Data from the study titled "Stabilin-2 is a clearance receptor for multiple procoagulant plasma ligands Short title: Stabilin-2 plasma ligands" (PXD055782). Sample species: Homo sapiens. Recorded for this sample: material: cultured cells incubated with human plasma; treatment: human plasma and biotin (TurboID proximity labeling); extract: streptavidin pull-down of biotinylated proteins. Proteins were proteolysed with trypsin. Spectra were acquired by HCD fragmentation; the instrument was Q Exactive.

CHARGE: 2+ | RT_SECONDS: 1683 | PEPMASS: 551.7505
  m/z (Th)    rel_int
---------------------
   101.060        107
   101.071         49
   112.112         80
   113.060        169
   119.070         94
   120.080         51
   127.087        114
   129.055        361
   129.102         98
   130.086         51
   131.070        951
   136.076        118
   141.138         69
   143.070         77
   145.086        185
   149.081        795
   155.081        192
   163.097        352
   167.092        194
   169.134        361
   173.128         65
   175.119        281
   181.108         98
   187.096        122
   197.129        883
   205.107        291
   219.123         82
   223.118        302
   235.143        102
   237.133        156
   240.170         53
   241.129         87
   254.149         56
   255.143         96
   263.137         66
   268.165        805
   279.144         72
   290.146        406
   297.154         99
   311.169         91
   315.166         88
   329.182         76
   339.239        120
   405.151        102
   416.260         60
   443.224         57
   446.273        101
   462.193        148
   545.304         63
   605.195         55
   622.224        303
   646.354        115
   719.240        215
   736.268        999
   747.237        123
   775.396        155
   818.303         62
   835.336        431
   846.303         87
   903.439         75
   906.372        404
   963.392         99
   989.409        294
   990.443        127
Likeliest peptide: [Delta:H(2)C(2)]-IGAVNC[Carbamidomethyl]GDDR (0.85)
Mods: an acetaldehyde adduct on the N-terminus and carbamidomethylation on C6; Calculated mass: 1101.4873 Da; Precursor mass error: -0.8 ppm; Backbone bonds with an ion: 8 of 9; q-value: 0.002; From protein: DnaJ homolog subfamily C member 10 (DNAJC10, Q8IXB1); Position in protein: 181-190; Taxon: Homo sapiens
Interpreted peaks:
112.112  a1
169.134  a2
175.119  y1
197.129  b2
240.170  a3
268.165  b3
290.146  y2
462.193  y4
605.195  y5-NH3
622.224  y5
719.240  y6-NH3
736.268  y6
818.303  y7-NH3
835.336  y7
906.372  y8
963.392  y9